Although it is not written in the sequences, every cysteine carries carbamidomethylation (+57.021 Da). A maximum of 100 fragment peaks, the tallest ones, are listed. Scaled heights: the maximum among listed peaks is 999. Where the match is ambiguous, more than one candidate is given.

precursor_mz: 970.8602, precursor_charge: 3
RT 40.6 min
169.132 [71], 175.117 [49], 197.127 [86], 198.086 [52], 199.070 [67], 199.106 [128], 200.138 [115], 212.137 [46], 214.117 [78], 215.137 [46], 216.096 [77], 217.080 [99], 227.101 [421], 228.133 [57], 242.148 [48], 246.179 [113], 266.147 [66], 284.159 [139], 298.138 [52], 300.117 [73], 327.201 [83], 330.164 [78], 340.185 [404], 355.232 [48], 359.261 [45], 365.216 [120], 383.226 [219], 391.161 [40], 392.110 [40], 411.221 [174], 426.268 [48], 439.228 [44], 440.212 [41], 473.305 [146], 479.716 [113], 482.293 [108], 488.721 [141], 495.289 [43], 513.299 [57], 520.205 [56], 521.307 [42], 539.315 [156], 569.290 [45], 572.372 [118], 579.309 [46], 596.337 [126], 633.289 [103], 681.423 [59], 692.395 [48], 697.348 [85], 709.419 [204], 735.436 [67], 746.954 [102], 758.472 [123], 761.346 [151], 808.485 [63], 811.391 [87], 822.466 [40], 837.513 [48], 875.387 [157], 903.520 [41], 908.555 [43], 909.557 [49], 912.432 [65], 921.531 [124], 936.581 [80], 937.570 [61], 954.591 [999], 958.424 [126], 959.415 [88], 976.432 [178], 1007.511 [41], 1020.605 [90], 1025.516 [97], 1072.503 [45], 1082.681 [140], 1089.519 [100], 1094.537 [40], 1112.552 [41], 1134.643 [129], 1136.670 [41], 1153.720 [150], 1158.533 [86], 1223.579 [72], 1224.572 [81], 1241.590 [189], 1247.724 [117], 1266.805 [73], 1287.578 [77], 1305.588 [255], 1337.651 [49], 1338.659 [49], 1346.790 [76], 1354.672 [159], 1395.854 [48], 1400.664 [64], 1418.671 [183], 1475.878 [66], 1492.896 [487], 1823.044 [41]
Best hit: KM(+15.99)DELQNTISEIPELAKPVSVVNLVK
Assignment confidence: 99%
Other candidates: n/a
PTMs: oxidation on M2 | Theoretical neutral mass: 2909.5784 Da | Backbone bonds with an ion: 19 of 25 | Source protein: Exporter of the RND superfamily-like protein (Fjoh_0581, A5FME4) | Precursor neutral mass: 2909.559 Da
Assigned peaks:
169.13  int PV-CO
197.13  int PV
198.09  int NT-H2O
199.07  int SE-H2O
199.11  int PE-CO
200.14  int AK
212.14  b2-CH4SO+
214.12  int VN
215.14  int TI
216.10  int NT
217.08  int SE
227.10  int PE
228.13  int NL
242.15  int LQ
246.18  y2+
266.15  int PVS-H2O
284.16  int PVS
327.20  int VNL
330.16  int ISE
340.19  int EIP
359.26  y3+
383.23  int PVSV
391.16  b3+
392.11  int M(+15.99)DE
411.22  int PELA
426.27  int VVNL
473.31  y4+
479.72  b8-H2O++
482.29  int PVSVV
488.72  b8++
520.21  b4+
539.32  int PELAK
569.29  b5-CH4SO+
572.37  y5+
596.34  int PVSVVN
633.29  b5+
697.35  b6-CH4SO+
746.95  y14++
758.47  y7+
761.35  b6+
811.39  b7-CH4SO+
875.39  b7+
912.43  b8-CH4SO+
936.58  y9-H2O+
937.57  y9-NH3+
954.59  y9+
958.42  b8-H2O+
959.42  b8-NH3+
976.43  b8+
1025.52  b9-CH4SO+
1082.68  y10+
1089.52  b9+
1112.55  b10-CH4SO+
1153.72  y11+
1158.53  b10-H2O+
1241.59  b11-CH4SO+
1266.81  y12+
1287.58  b11-H2O+
1305.59  b11+
1354.67  b12-CH4SO+
1395.85  y13+
1400.66  b12-H2O+
1418.67  b12+
1475.88  y14-NH3+
1492.90  y14+

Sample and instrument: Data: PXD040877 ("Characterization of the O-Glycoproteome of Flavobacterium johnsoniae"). Source species: Flavobacterium johnsoniae UW101. Sample details: strain: UW101; material: soluble fraction; extract: SDS-PAGE gel bands, trypsin digest. Proteins were cut into peptides with trypsin. MS instrument: Orbitrap Fusion Lumos.